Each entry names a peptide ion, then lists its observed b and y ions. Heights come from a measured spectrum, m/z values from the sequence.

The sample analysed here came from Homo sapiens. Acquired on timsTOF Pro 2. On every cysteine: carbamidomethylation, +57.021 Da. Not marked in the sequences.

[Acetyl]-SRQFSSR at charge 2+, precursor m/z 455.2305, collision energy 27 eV
286.1510 64 b2
349.1830 73 y3
414.2096 41 b3
496.2514 18 y4
561.2780 100 b4
624.3100 69 y5
648.3100 54 b5
735.3420 64 b6
780.4111 46 y6

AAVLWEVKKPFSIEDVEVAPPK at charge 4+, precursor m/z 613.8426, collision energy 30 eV
242.1499 27 b3
341.2183 100 y3
511.3239 49 y5
541.3133 31 b5
640.3665 42 y6
714.3745 33 y13^2
842.4694 68 y15^2
854.4618 74 y8
857.4642 68 b15^2
897.5193 82 b8
906.9984 43 b16^2
956.5250 62 y17^2
983.5044 30 y9
1025.6143 31 b9
1096.5885 37 y10
1183.6205 26 y11

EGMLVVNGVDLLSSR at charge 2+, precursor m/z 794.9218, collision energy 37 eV
349.1830 32 y3
431.1959 17 b4
462.2671 38 y4
530.2643 6 b5
575.3511 31 y5
629.3327 38 b6
690.3781 19 y6
743.3756 38 b7
789.4465 21 y7
846.4680 100 y8
960.5109 31 y9
1014.4924 15 b10
1059.5793 51 y10
1158.6477 30 y11
1271.7318 41 y12